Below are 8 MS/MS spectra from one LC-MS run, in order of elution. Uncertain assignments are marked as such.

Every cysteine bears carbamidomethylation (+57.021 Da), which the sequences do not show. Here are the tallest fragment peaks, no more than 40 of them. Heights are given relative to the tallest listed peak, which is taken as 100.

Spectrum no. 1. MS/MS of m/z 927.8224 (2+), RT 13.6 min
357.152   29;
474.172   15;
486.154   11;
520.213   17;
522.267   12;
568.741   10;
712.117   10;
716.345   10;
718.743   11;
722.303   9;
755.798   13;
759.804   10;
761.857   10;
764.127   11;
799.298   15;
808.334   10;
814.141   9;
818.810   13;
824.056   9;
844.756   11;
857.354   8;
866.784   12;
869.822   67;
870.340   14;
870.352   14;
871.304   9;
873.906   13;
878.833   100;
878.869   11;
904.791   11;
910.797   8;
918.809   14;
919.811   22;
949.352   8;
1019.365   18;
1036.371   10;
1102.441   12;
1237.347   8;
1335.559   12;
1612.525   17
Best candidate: NQGGYGGSSSSSSY[Phospho]GS[Phospho]GR, probability 10% / NQGGYGGSSSSSS[Phospho]Y[Phospho]GSGR, probability 5% / NQGGYGGSSS[Phospho]SSSYGS[Phospho]GR, probability 5% / NQGGYGGSSSSS[Phospho]SY[Phospho]GSGR, probability 5% / something else, probability 75%
Marked peaks, assuming the first:
357.152	b4
520.213	b5
808.334	b9
878.833	prec-98^2
918.809	prec-18^2
949.352	y9-98
1036.371	y10-98
1612.525	y16

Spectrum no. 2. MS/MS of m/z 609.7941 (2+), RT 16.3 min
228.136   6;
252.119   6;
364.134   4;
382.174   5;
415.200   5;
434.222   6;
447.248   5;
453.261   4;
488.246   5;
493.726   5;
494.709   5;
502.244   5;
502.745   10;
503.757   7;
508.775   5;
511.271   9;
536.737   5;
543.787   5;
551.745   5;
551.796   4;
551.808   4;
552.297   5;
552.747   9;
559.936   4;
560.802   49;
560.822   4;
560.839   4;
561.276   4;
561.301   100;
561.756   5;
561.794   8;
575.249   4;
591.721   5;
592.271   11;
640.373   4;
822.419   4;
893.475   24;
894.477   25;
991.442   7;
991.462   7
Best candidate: VQVS[Phospho]YKGETK, probability 85% / something else, probability 15%
Calculated mass: 1217.5693 Da
Precursor mass error: +3.5 ppm
Explained intensity: 35%
Bond coverage: 3 of 9
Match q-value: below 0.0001
Source protein: Heat shock 70 kDa protein 1A (HSPA1A, P0DMV8)
Marked peaks:
228.136	b2
434.222	y4
447.248	y8-98^2
511.271	y9-98^2
536.737	b9^2
551.745	y9-17^2
560.802	prec-98^2
893.475	y8-98
894.477	y8-98 isotope
991.442	y8

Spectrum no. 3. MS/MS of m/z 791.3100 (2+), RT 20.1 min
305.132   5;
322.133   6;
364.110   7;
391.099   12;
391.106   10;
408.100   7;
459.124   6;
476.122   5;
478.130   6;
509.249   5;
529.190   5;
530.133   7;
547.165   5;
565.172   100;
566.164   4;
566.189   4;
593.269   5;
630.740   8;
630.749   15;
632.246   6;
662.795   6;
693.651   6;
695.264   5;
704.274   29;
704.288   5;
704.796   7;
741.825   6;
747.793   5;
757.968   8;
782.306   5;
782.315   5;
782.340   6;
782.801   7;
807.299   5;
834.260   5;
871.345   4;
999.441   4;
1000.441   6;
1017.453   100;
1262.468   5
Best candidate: SSFY[Phospho]PDGGDQETAK, probability 90%
Calculated mass: 1580.6032 Da
Precursor mass error: +1.4 ppm
Explained intensity: 63%
Bond coverage: 5 of 13
Source protein: Bcl-2-associated transcription factor 1 (BCLAF1, Q9NYF8)
Marked peaks:
391.106	internal-FY[Phospho]
547.165	b4-18
565.172	b4
630.740	y11^2
695.264	y12-18^2
704.274	y12^2
747.793	y13^2
782.306	prec-18^2
782.801	prec-17^2
834.260	b7
999.441	y10-18
1000.441	y10-17
1017.453	y10

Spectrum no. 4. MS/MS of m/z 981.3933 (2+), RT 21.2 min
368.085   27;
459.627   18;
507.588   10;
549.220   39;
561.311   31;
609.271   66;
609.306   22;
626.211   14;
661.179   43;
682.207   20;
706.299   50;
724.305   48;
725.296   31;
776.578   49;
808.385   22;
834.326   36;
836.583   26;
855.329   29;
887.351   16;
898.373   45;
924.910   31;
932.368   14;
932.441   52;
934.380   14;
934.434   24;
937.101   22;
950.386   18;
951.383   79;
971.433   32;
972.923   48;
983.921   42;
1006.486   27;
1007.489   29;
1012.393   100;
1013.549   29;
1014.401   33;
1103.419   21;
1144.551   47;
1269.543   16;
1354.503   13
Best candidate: KNSTDLDS[Phospho]APEDPTS[Phospho]PK, probability 35% / KNSTDLDS[Phospho]APEDPT[Phospho]SPK, probability 15% / something else, probability 50%
Marked peaks, assuming the first:
609.271	y5
724.305	y6
932.368	y8-18
950.386	y8
1012.393	b9

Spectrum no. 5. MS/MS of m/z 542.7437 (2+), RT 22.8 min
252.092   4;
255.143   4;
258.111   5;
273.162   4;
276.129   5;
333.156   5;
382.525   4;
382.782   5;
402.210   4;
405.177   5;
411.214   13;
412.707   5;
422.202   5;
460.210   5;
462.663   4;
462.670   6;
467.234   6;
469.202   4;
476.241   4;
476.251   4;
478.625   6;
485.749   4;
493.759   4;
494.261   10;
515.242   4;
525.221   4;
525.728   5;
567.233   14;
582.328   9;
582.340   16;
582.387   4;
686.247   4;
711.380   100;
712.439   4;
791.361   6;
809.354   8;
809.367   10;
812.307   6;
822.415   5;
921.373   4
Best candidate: FQELS[Phospho]QPR, probability 60% / something else, probability 40%
Marked peaks:
255.143	y2-17
276.129	b2
405.177	b3
460.210	y7-18^2
469.202	y7^2
493.759	prec-98^2
567.233	y4
582.340	y5-98
711.380	y6-98
809.354	y6

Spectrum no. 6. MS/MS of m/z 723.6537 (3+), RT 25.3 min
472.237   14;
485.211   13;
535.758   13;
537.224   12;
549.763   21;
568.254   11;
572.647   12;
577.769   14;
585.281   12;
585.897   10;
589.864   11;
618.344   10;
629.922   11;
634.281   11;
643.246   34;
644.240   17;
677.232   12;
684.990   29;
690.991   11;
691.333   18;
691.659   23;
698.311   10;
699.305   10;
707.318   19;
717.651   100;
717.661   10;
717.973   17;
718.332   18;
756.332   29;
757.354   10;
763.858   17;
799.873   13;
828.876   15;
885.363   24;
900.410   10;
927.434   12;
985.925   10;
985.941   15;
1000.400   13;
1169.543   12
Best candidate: QAQQERDELADEIANS[Phospho]SGK, probability 45% / QAQQERDELADEIANSS[Phospho]GK, probability 40%
Source protein: Myosin-9 (MYH9, P35579)
Marked peaks, assuming the first:
549.763	b9^2
585.281	b10^2
634.281	b11-17^2
643.246	y6
690.991	prec-98^3
698.311	b12-18^2
707.318	b12^2
717.651	prec-18^3
717.973	prec-17^3
756.332	y7
763.858	b13^2
885.363	y8
1000.400	y9

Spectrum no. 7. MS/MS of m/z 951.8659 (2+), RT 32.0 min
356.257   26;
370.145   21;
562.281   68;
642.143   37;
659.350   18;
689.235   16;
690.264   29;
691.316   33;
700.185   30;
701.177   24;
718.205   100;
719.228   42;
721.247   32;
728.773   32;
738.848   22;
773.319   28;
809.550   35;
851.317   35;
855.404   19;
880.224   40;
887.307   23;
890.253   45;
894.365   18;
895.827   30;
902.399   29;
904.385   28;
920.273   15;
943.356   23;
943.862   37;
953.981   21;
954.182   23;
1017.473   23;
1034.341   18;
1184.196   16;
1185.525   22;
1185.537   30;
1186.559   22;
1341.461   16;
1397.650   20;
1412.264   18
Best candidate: SSDANY[Phospho]PAYYESWNR, probability 60% / something else, probability 40%
Marked peaks:
562.281	y4
691.316	y5
700.185	b6-18
701.177	b6-17
718.205	b6
943.356	prec-17^2
943.862	prec-17^2 isotope
1185.537	y9
1341.461	b11

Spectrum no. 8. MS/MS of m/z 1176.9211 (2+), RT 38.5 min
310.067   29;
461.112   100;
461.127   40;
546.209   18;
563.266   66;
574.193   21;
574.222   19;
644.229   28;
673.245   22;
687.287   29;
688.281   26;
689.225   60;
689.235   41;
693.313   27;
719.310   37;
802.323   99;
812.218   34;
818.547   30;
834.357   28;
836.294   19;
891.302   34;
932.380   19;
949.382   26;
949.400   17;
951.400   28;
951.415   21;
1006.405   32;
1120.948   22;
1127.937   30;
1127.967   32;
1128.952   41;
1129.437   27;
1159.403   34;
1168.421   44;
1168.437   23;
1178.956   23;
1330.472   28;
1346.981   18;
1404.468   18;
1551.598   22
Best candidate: DDDDIDLFGSDDEEES[Phospho]EEAK, probability 45% / DDDDIDLFGS[Phospho]DDEEESEEAK, probability 45%
Source protein: Elongation factor 1-beta (EEF1B2, P24534)
Marked peaks, assuming the first:
461.112	b4
574.193	b5
689.225	b6
802.323	b7
932.380	y8-98
949.382	b8
1006.405	b9
1127.937	prec-98^2
1168.421	prec-17^2
1404.468	y12

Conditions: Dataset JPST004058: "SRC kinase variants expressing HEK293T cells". The analysed material came from Homo sapiens. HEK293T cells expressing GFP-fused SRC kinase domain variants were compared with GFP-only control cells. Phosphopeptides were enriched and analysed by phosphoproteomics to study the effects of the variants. Recorded for this sample: strain: HEK293T; material: cell lysate; extract: TiO2 phosphopeptide enrichment. Protease for the digest: trypsin.